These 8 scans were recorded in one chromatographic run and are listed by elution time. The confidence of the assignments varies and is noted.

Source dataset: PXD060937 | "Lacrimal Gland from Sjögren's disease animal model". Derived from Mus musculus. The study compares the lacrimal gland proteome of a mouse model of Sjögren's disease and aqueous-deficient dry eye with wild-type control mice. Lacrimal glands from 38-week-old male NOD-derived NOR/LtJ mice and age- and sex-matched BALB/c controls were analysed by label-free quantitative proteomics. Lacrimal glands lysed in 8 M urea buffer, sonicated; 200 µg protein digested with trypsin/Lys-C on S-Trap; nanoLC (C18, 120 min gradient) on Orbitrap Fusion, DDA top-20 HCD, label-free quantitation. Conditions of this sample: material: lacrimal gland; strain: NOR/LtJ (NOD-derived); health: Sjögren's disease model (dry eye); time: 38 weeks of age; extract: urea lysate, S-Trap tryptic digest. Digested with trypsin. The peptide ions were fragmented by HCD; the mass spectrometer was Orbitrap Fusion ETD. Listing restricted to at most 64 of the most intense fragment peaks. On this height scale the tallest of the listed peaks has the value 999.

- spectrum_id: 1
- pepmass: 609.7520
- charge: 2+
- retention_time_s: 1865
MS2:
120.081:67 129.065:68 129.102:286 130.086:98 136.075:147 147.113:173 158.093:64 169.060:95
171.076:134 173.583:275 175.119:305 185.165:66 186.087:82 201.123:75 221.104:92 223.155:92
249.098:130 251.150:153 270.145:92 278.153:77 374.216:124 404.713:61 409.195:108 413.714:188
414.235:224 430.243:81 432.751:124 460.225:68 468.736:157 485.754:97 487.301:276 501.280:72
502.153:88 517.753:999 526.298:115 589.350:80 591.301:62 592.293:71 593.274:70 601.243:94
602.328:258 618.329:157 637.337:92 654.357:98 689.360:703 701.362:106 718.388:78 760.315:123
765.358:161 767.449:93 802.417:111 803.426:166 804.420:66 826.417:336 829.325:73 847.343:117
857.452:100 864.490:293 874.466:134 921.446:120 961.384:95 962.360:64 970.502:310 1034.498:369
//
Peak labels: 175.12 (y1), 374.22 (y3), 487.30 (y4), 602.33 (y5), 689.36 (y6), 826.42 (y7), 413.71 (y7++), 158.09 (y1-NH3), 404.71 (y7-H2O++), 468.74 (y8-H2O++), 601.24 (p-NH3++)
Sequences that fit:
  C[+45.9877]DQHSDIAQR (0.99)
Chemical formula: C46H75N17O18S2; Organism: Mus musculus

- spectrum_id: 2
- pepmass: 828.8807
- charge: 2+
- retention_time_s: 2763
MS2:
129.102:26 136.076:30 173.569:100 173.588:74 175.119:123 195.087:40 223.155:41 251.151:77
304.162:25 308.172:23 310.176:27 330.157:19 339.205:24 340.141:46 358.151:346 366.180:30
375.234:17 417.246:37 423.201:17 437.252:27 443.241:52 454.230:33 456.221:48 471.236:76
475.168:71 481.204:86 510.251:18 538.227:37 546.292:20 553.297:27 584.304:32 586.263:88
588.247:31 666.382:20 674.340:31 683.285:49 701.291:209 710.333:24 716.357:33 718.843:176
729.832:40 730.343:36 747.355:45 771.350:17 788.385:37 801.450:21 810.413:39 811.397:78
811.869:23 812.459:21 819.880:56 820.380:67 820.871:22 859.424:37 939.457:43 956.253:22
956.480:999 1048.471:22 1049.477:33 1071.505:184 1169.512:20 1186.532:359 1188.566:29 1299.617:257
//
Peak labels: 175.12 (y1), 304.16 (y2), 417.25 (y3), 546.29 (y4), 674.34 (y5), 788.39 (y6), 859.42 (y7), 956.48 (y8), 1071.51 (y9), 1186.53 (y10), 1299.62 (y11), 718.84 (y12++), 747.36 (y13++), 358.15 (b3), 471.24 (b4), 586.26 (b5), 701.29 (b6), 939.46 (y8-NH3), 1169.51 (y10-NH3), 710.33 (y12-NH3++), 340.14 (b3-H2O), 683.29 (b6-H2O), 330.16 (a3), 443.24 (a4), 819.88 (p-H2O++), 820.38 (p-NH3++), 195.09 (internal GH), 223.16 (internal HL-CO), 251.15 (internal HL), 308.17 (internal GHL), 366.18 (internal HLD), 423.20 (internal GHLD), 481.20 (internal HLDD), 136.08 (immonium Y)
Sequences that fit:
  YGHLDDPANQEIER (0.99)
Chemical formula: C70H105N21O26; Organism: Mus musculus

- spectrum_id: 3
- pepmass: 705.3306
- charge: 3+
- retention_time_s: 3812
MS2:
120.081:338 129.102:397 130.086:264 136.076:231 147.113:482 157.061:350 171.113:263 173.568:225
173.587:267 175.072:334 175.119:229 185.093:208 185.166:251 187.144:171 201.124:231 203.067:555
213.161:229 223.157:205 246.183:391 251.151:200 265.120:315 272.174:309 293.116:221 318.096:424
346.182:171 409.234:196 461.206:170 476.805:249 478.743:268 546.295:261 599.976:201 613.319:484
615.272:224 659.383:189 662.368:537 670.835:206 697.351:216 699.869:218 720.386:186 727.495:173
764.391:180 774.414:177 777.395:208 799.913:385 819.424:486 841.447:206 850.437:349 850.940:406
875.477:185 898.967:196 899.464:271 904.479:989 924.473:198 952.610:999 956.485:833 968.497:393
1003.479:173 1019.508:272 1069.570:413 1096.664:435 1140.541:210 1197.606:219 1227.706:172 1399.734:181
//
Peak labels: 147.11 (y1), 246.18 (y2), 819.42 (y7), 956.49 (y8), 478.74 (y8++), 1069.57 (y9), 699.87 (y12++), 764.39 (y13++), 799.91 (y14++), 850.44 (y15++), 898.97 (y16++), 203.07 (b2), 318.10 (b3), 130.09 (y1-NH3), 1140.54 (b11-H2O), 175.07 (a2), 615.27 (internal PTAETD), 850.94 (y15++ isotope), 899.46 (y16++ isotope)
Sequences that fit:
  SDDPTAETDIIHDTVEEVK (0.99)
Chemical formula: C88H140N22O38; Organism: Mus musculus

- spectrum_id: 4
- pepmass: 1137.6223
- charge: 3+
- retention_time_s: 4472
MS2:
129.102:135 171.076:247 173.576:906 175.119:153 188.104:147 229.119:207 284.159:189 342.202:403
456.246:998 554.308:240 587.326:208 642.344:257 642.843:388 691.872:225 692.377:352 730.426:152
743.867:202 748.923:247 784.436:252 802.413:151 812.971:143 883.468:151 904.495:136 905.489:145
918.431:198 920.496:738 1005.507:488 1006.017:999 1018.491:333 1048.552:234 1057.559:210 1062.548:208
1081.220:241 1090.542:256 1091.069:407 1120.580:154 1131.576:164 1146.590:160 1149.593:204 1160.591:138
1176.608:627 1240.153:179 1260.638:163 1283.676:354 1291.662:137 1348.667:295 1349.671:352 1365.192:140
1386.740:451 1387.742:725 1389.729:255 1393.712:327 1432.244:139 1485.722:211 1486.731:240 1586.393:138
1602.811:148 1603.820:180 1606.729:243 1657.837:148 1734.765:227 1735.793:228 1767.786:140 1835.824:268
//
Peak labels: 175.12 (y1), 730.43 (y6), 1176.61 (y10), 1386.74 (y12), 1602.81 (y14), 1387.74 (y12 isotope), 1603.82 (y14 isotope)
Sequences that fit:
  KLPPLPSLTSQPHQVLASEPIPFSDLQQVSR selected as M+1 (0.60)

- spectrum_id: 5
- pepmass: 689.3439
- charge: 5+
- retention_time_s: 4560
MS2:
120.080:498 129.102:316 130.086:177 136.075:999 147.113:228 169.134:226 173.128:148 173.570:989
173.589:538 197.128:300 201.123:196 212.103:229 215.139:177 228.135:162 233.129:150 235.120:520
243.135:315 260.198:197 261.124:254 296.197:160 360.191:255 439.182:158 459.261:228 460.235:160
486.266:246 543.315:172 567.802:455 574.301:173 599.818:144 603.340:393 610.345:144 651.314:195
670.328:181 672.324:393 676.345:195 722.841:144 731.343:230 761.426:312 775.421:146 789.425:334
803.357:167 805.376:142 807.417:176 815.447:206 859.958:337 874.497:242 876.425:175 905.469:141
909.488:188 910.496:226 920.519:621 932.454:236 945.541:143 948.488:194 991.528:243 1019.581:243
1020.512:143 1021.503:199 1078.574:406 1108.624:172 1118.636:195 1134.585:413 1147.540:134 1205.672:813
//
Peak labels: 147.11 (y1), 260.20 (y2), 761.43 (y6), 874.50 (y7), 1108.62 (y9), 1205.67 (y10), 603.34 (y10++), 859.96 (y14++), 909.49 (y15++), 235.12 (b2), 599.82 (b11++), 731.34 (b13++), 129.10 (y1-H2O), 130.09 (y1-NH3), 439.18 (internal PPEN[+0.9840]), 574.30 (internal PPHIE), 120.08 (immonium F), 136.08 (immonium Y)
Sequences that fit:
  HPPEN[+0.9840]GKPNILNC[+45.9877]YVTQFHPPHIEIQMLK selected as M+1 (0.70)
  HPPENGKPN[+0.9840]ILNC[+45.9877]YVTQFHPPHIEIQMLK selected as M+1 (0.15)
Organism: Mus musculus

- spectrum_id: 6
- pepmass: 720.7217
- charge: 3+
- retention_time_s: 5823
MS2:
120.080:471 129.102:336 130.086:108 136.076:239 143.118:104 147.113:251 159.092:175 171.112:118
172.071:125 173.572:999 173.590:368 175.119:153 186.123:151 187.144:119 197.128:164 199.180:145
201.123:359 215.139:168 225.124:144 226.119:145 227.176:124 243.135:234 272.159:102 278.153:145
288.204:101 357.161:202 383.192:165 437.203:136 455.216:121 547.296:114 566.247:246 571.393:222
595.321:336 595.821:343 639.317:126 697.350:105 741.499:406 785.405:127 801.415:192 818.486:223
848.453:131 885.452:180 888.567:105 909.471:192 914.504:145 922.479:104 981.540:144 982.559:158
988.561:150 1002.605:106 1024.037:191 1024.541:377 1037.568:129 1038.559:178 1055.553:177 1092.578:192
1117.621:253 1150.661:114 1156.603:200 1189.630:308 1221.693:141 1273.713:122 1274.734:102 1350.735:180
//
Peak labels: 147.11 (y1), 278.15 (y2), 909.47 (y7), 1037.57 (y8), 1150.66 (y9), 1221.69 (y10), 1350.74 (y11), 1024.04 (y17++), 225.12 (b2), 129.10 (y1-H2O), 130.09 (y1-NH3), 197.13 (a2), 120.08 (immonium F), 1024.54 (y17++ isotope)
Sequences that fit:
  LQ[-17.0265]LETEIEALKEELLFMK (0.70)

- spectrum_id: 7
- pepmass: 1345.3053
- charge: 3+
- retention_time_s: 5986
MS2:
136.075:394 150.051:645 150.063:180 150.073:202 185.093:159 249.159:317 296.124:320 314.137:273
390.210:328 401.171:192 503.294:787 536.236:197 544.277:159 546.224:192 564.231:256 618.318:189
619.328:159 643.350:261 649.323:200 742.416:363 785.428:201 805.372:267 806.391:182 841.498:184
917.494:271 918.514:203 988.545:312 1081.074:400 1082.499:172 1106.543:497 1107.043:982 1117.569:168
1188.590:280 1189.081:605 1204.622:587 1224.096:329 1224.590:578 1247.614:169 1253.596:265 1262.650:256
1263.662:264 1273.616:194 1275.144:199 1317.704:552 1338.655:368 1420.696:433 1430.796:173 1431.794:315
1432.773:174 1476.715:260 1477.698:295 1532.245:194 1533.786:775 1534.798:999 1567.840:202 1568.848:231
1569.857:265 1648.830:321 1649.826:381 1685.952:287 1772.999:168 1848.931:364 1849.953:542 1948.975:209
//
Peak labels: 390.21 (y3), 503.29 (y4), 618.32 (y5), 917.49 (y8), 988.55 (y9), 1117.57 (y10), 1204.62 (y11), 1317.70 (y12), 1430.80 (y13), 1567.84 (y14), 1189.08 (y21++), 1224.59 (y22++), 1338.66 (y24++), 1532.25 (y27-H2O++), 249.16 (a2), 296.12 (internal PSE-H2O), 314.14 (internal PSE), 564.23 (internal PSESY), 136.08 (immonium Y), 1568.85 (y14 isotope), 1569.86 (y14 2nd isotope)
Sequences that fit:
  LYPSESYLQNYEVAYPDC[+47.9847]SPVHLISEASLVDLNTR (0.35)

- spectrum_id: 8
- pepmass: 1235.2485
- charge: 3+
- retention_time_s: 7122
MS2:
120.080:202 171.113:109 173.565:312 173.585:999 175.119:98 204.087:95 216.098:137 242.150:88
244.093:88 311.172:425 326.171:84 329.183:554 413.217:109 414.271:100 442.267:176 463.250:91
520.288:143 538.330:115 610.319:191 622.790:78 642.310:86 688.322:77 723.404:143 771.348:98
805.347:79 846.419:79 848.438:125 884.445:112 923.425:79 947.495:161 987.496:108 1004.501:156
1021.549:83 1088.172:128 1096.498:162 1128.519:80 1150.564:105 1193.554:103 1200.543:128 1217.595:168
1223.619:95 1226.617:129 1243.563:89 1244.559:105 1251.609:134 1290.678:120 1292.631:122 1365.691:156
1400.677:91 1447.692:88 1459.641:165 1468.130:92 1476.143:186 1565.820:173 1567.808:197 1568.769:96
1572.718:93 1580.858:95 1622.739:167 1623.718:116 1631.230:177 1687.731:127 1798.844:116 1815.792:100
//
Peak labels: 463.25 (y4), 610.32 (y5), 723.40 (y6), 947.50 (y8), 1096.50 (y9), 1243.56 (y10), 1459.64 (y12), 1572.72 (y13), 1687.73 (y14), 1815.79 (y15), 1631.23 (y28++), 329.18 (b3), 442.27 (b4), 1622.74 (y28-NH3++), 311.17 (b3-H2O), 414.27 (a4), 642.31 (internal PTLSNE), 120.08 (immonium F), 1244.56 (y10 isotope)
Sequences that fit:
  LSQLPTLSNEELNSDFVQDLSEFC[+45.9877]SHIFTQSK selected as M+1 (0.85)
Chemical formula: C161H248N40O56S2; Organism: Mus musculus